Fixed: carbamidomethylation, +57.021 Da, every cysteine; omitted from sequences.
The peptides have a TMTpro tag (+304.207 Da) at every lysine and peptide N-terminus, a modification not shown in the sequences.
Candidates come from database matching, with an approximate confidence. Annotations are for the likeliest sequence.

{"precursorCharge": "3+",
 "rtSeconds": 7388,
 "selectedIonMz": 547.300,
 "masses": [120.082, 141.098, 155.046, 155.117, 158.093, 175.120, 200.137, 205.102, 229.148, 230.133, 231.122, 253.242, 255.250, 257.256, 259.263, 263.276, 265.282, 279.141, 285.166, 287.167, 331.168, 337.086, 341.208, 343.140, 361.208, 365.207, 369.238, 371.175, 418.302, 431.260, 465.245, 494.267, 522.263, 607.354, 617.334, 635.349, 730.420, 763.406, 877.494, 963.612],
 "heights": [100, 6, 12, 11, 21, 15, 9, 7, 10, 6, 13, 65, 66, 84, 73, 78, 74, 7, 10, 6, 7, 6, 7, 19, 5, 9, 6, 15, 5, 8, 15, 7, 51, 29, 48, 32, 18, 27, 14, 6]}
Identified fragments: {"y1 +R": 175.120, "y6": 617.334, "y7 +L": 730.420, "y8 +F": 877.494, "b1 +C": 465.245, "b2 +G": 522.263, "b3 +L": 635.349, "b4 +Q": 763.406, "y1-NH3": 158.093, "a2": 494.267, "a3": 607.354, "F immonium": 120.082}
Candidates, best first:
- CGLQFLGNIASR, probability 99%
Modified residues: only the fixed ones
Calculated monoisotopic mass: 1638.8837 Da
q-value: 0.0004
Protein: Ataxin-10 (Atxn10, A0A9J7F631)
Species: Cricetulus griseus
Neutral mass: 1638.878 Da
Residues the ladder does not order: G7-S11

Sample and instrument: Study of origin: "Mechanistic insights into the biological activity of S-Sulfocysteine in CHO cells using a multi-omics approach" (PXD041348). The analysed material came from Cricetulus griseus. The proteins underwent trypsin digestion. The measurements were made on timsTOF Pro.